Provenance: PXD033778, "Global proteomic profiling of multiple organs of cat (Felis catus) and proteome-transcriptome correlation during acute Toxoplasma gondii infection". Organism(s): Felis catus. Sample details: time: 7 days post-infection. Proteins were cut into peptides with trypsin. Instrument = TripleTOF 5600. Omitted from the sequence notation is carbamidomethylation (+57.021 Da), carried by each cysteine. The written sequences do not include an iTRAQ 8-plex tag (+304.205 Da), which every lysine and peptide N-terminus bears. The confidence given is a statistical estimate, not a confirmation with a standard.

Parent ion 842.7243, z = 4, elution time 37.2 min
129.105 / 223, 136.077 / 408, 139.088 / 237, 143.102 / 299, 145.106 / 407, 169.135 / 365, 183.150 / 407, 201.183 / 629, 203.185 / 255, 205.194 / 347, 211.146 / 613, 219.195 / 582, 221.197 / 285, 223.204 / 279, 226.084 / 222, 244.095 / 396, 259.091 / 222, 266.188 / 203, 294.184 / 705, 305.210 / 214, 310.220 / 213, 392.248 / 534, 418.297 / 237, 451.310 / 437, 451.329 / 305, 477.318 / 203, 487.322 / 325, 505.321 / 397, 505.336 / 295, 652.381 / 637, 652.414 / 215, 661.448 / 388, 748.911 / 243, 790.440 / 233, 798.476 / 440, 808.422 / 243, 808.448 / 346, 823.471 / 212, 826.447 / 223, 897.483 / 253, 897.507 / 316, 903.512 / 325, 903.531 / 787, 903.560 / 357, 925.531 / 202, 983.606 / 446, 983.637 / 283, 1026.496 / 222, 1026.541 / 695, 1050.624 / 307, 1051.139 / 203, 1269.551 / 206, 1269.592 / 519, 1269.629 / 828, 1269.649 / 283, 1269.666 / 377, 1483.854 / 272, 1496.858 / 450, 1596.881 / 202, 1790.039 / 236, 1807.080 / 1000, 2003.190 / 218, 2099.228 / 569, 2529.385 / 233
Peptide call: SLFSSAENEPPVPLVGNWRPPQPIK
Chance of being right: 99%
Modified residues: only the fixed ones
Explained intensity: 31%
Bond coverage: 12 of 24
Order not fixed by the main ion series: F3-S5, N8-E9, P10-V12, P13-L14, G16-R19, P20-Q22, P23-I24
Peak labels:
* 451.310 = y1
* 661.448 = y3
* 983.606 = y6
* 1496.858 = y10
* 798.476 = y11 2+
* 903.531 = y13 2+
* 2099.228 = y16
* 392.248 = b1
* 505.336 = b2
* 826.447 = b5
* 897.507 = b6
* 1026.541 = b7
* 1269.629 = b9
* 487.322 = b2-H2O
* 808.448 = b5-H2O
* 305.210 = whole tag